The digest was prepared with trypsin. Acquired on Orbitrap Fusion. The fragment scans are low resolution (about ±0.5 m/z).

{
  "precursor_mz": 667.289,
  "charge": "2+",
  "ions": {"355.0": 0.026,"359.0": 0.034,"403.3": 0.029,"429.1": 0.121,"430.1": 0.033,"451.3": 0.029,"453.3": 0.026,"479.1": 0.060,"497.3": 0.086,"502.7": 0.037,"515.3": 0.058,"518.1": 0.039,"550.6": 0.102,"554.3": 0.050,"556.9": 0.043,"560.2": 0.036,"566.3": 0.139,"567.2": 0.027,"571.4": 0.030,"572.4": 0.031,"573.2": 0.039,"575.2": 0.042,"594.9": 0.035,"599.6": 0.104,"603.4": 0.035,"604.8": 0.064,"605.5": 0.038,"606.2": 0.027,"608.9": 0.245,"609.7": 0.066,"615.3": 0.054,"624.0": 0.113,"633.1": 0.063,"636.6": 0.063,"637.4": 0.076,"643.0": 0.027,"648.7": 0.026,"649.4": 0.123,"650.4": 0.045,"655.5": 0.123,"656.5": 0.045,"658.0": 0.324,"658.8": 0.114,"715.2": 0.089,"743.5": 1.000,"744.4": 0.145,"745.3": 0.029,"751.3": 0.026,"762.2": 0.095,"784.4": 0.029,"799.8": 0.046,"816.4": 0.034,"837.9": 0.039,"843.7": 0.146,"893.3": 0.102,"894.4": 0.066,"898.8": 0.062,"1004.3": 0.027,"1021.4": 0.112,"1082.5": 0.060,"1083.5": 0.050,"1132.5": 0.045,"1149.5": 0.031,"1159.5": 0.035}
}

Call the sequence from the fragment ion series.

A neutral mass of 1332.563 Da follows from the precursor at m/z 667.289 with charge 2+.

The y ions, taken from the C-terminus, build up from water plus a proton (19.018):
y? 403.3: +384.3 = a stretch that the mass alone does not identify
y? 518.1: +114.8 = D
y? 633.1: +115.0 = D
y? 762.2: +129.1 = E
y? 893.3: +131.1 = M
y? 1021.4: +128.1 = K/Q
y? 1149.5: +128.1 = K/Q
From the final y ion to the full peptide (MH+): 184.1 = a gap (could be A + L/I, or P + S, in either order)

b series read N-terminus first; origin at a proton (1.007):
b? 816.4: +815.4 = a stretch that the mass alone does not identify
b? 1159.5: +343.1 = a stretch that the mass alone does not identify
From the last b ion to the whole peptide (MH+ - H2O): 156.1 = R

Joining the ladders at b 1159.5 and y 403.3: 228.2 = a gap (could be D + L/I, or E + V, or M + P, or N + N, in either order)

These singly charged ions give only part of the sequence: <gap 184.1>(K/Q)(K/Q)MEDD<gap 228.2>R.

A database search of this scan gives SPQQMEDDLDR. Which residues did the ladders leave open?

SP accounts for the 184.1 gap (calc. 184.085).
LD accounts for the 228.2 gap (calc. 228.111).
Its calculated mass is 1332.562 Da, and the precursor gives 1332.563.

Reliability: almost certain, 99%
What each peak is:
658.0: prec-H2O^2
566.3: y9-H2O^2
624.0: y10^2
1021.4: y8
893.3: y7
762.2: y6
894.4: y7 13C
633.1: y5
554.3: b5-H2O
1132.5: y9-NH3
518.1: y4
1159.5: b10
816.4: b7
1149.5: y9
403.3: y3
1004.3: y8-NH3